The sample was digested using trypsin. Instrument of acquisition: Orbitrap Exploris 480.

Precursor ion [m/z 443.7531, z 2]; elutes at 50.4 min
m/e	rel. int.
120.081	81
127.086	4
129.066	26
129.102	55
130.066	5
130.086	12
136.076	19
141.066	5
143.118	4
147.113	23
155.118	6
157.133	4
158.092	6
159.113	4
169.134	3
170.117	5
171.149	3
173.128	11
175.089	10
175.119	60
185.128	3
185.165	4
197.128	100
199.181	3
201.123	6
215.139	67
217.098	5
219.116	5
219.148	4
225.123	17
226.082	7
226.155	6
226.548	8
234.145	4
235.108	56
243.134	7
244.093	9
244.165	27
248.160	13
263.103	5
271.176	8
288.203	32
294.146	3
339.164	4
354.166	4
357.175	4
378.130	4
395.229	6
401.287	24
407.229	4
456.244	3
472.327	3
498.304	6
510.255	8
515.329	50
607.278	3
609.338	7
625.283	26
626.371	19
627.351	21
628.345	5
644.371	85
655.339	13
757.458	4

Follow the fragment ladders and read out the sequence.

In neutral form, the 2+ precursor at m/z 443.7531 has a mass of 885.492 Da.

y ladder as read from the C-terminus, with water plus a proton (19.018) as the base:
y1 175.119: +156.101 = R
y2 288.203: +113.084 = L/I
y3 401.287: +113.084 = L/I
y4 515.329: +114.042 = N
y5 644.371: +129.042 = E
y6 757.458: +113.087 = L/I
Interval from the last y ion to the full peptide (MH+): 129.04 = E

Peptide matched to the spectrum: EIENLLR, computed mass 885.492 Da. The mass differences alone cannot distinguish L from I.

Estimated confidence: good
Runners-up: ELENLIR, speculative
Interpreted peaks, taking the likeliest candidate:
175.119,y1
288.203,y2
401.287,y3
515.329,y4
644.371,y5
757.458,y6
243.134,b2
158.092,y1-NH3
271.176,y2-NH3
498.304,y4-NH3
627.351,y5-NH3
225.123,b2-H2O
354.166,b3-H2O
215.139,a2
339.164,internal-IEN-H2O
357.175,internal-IEN
Likely co-fragmented peptide: DFDDFTK [z=2] - y1 147.113, y2 248.160, b2 263.103, b3 378.130, y3 395.229, y4 510.255, y5 625.283